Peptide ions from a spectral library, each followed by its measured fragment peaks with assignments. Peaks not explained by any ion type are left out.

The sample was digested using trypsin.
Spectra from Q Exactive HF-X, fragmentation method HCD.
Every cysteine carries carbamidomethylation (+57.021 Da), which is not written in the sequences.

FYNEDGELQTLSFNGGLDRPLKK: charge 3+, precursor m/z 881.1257
120.083	73	imm(F)
129.104	9	y1-H2O
136.078	56	imm(Y)
147.114	8	y1
244.096	13	internal-NE
278.118	8	internal-YN
283.148	100	a2
311.143	27	b2
425.188	13	b3
641.454	13	y5
666.388	8	y12²⁺
773.452	13	y14²⁺
828.967	7	y15-NH3²⁺
837.488	14	y15²⁺
894.023	21	y16²⁺
958.550	7	y17²⁺
987.058	36	y18²⁺
1044.572	40	y19²⁺
1097.663	6	y10
1100.085	8	y20-H2O²⁺
1109.098	22	y20²⁺
1157.606	16	y21-NH3²⁺
1166.121	62	y21²⁺
1331.763	13	y12
Certainty: confident

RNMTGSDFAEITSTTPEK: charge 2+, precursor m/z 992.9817
129.104	7	y1-H2O
130.088	7	y1-NH3
147.115	16	y1
227.106	12	internal-PE
276.161	5	y2
355.204	8	y3-H2O
373.213	100	y3
474.262	19	y4
555.242	8	b10²⁺
575.312	7	y5
611.789	6	b11²⁺
762.330	24	b7
763.397	14	y7
797.870	12	b15-H2O²⁺
876.485	8	y8
980.440	6	b9
983.980	22	parent-H2O²⁺
984.471	34	parent-NH3²⁺
1109.480	21	b10
1222.569	14	b11
1323.615	7	b12
1511.707	8	b14
1584.757	6	a15
1594.742	6	b15-H2O
1612.746	31	b15
Certainty: confident